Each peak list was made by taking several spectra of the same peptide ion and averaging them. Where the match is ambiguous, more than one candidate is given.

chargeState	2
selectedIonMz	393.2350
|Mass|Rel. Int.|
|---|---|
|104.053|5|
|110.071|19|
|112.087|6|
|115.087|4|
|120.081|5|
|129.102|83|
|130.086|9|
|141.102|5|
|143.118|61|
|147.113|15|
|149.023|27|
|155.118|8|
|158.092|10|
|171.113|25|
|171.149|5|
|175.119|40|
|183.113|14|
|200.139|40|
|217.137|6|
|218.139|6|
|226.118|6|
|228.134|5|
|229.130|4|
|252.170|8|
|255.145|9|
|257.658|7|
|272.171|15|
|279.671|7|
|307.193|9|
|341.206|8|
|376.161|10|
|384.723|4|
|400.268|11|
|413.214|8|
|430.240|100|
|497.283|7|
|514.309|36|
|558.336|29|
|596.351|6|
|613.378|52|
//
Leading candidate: NLKPSAR
Posterior probability: 0.95
Also possible: n/a
Chemical formula: C33H60N12O10
Calculated mass: 784.4555 Da
Backbone bonds with an ion: 3 of 6
Protein match: Glucose-1-phosphate thymidylyltransferase 1 (rfbA, P37744)
Organism: Escherichia coli
Assignments: 112.087: Imm-R-NH3 | 158.092: y1-NH3 | 175.119: y1 | 200.139: a2 | 218.139: b4-H2O^2 | 228.134: b2 | 229.130: y2-NH3 | 279.671: y5^2 | 384.723: p-NH3^2 | 413.214: y4-NH3 | 430.240: y4 | 558.336: y5

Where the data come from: Organism: Escherichia coli. Ions fragmented via HCD.